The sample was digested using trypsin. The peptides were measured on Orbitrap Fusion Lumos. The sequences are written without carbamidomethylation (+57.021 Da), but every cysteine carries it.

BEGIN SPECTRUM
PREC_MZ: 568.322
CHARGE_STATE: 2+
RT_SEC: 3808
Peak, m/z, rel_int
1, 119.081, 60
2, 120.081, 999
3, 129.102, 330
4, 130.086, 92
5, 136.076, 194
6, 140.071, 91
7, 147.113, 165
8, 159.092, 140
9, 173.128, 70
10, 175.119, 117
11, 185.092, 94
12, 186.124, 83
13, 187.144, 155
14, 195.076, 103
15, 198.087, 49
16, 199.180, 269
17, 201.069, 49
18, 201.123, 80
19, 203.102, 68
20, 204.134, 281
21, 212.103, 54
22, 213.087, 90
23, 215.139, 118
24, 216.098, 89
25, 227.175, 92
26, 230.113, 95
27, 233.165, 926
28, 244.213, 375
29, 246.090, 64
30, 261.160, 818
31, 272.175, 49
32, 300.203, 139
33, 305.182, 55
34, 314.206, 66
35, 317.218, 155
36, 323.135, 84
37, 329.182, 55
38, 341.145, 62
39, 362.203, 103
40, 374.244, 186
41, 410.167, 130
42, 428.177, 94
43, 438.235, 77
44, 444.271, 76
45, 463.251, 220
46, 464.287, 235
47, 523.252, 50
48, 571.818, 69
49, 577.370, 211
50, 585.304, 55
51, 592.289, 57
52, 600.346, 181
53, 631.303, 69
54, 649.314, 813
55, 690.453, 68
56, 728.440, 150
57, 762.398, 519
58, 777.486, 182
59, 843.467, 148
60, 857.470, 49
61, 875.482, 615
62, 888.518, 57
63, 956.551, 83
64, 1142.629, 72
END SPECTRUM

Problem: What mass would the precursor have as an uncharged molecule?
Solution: Multiplying (m/z − 1.00728) by 2 gives a neutral mass of 1134.629 Da.

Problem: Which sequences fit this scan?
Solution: FLLIGETGTGK, probability 0.99

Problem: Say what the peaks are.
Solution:
| m/z | ion |
|---|---|
| 147.113 | y1 |
| 204.134 | y2 |
| 305.182 | y3 |
| 362.203 | y4 |
| 463.251 | y5 |
| 592.289 | y6 |
| 649.314 | y7 |
| 762.398 | y8 |
| 875.482 | y9 |
| 261.160 | b2 |
| 374.244 | b3 |
| 129.102 | y1-H2O |
| 130.086 | y1-NH3 |
| 186.124 | y2-H2O |
| 631.303 | y7-H2O |
| 857.470 | y9-H2O |
| 233.165 | a2 |
| 198.087 | int GTG-H2O |
| 199.180 | int LL-CO |
| 216.098 | int GTG |
| 227.175 | int LL |
| 120.081 | imm F |